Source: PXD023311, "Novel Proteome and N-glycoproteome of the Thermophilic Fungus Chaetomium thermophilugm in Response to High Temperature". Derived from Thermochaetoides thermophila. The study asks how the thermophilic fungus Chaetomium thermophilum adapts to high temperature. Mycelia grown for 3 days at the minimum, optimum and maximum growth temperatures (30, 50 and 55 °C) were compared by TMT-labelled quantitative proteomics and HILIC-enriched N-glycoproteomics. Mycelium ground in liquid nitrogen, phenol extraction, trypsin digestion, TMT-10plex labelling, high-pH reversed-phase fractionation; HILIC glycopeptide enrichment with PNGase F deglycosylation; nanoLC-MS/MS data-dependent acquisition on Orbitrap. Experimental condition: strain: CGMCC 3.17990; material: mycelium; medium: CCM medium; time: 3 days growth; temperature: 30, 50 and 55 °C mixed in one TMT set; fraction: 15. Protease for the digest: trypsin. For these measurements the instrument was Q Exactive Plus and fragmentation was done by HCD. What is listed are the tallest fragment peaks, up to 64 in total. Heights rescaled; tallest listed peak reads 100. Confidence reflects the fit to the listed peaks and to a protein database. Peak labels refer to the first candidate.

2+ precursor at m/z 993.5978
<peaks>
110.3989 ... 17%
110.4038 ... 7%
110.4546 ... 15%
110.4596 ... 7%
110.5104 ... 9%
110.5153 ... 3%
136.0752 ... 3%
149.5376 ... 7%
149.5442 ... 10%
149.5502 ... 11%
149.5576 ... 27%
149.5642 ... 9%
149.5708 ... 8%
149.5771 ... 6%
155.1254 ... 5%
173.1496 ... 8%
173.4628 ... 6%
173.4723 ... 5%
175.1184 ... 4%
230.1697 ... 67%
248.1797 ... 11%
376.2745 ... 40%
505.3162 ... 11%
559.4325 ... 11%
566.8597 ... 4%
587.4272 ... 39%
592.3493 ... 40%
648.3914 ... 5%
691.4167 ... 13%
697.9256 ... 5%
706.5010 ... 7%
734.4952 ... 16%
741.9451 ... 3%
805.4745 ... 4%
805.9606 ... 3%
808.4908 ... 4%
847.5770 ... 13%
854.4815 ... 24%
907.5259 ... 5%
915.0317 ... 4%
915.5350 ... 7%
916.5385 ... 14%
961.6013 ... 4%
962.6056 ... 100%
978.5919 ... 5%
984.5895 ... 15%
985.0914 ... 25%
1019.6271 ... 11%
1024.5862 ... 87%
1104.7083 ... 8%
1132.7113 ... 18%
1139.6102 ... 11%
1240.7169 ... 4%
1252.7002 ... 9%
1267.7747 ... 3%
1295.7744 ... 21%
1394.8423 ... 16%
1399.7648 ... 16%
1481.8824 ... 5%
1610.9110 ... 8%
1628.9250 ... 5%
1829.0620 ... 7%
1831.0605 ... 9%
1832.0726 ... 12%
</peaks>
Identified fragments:
136.0752	imm. Y
230.1697	cleaved tag
376.2745	y1
505.3162	y2
559.4325	a1
566.8597	b6++
587.4272	b1
592.3493	y3
648.3914	b7++
691.4167	y4
697.9256	b8++
706.5010	a2
734.4952	b2
805.9606	b10++
847.5770	b3
854.4815	y5
962.6056	b4
984.5895	precursor-H2O++
985.0914	precursor-NH3++
1019.6271	b5
1024.5862	y7
1132.7113	b6
1139.6102	y8
1252.7002	y9
1267.7747	a7
1295.7744	b7
1394.8423	b8
1399.7648	y10
1481.8824	b9
1610.9110	b10
First choice: [+229.1629]-K[+229.1629]FLDGIYVSEK[+229.1629]
Match confidence: 99%
Alternative assignments: none in contention
PTMs: a TMT 6/10/11-plex tag on the N-terminus, a TMT 6/10/11-plex tag on K1 and a TMT 6/10/11-plex tag on K11
Elemental formula: C85[13C]12H155N16[15N]3O24
Monoisotopic mass: 1985.1806 Da
Precursor mass error: +0.2 ppm
Share of listed intensity explained: 71%
Backbone bonds with an ion: 10 of 10
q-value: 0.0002
Protein match: 60S ribosomal protein l9-like protein (CTHT_0009740, G0S0E5)